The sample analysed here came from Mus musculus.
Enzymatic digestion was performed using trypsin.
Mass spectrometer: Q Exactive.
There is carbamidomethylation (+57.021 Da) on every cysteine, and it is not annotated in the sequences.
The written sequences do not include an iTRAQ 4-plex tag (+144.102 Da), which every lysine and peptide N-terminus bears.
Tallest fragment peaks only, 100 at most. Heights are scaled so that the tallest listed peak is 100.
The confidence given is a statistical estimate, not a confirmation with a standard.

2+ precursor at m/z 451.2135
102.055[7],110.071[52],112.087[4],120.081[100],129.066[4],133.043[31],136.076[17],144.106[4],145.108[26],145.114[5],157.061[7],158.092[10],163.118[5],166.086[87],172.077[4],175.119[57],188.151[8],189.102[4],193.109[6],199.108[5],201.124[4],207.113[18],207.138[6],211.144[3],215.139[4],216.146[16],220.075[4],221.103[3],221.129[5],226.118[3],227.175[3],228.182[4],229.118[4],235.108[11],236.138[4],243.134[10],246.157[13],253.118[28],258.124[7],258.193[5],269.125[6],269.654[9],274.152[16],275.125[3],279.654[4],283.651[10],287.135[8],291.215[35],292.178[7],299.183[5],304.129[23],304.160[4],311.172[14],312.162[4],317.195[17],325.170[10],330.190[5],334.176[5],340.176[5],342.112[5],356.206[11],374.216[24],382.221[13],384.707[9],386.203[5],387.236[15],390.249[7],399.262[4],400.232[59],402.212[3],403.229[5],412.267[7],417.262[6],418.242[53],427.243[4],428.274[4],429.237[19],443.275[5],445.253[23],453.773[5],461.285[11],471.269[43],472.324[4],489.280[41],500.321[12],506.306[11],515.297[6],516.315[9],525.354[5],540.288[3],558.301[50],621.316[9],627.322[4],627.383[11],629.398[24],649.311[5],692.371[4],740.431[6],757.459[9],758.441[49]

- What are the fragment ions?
  166.086 y1, 253.118 y2, 216.146 b1, 317.195 b2, 418.242 b3, 489.280 b4, 649.311 b5, 235.108 y2-18, 299.183 b2-18, 400.232 b3-18, 471.269 b4-18, 188.151 a1, 390.249 a3, 461.285 a4, 621.316 a5, 120.081 Imm-F, 133.043 Imm-C(cam), 145.108 cleaved tag

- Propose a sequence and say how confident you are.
  ATTACSF
ID confidence: very high

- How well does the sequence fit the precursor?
  The expected m/z is 451.2139, making the error -0.9 ppm.

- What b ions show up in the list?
  b1, b2, b3, b4 and b5.

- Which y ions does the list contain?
  y1 and y2.

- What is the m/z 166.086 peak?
  The peak at m/z 166.086 is the ion y1, which here means the last residue (F), charge 1+.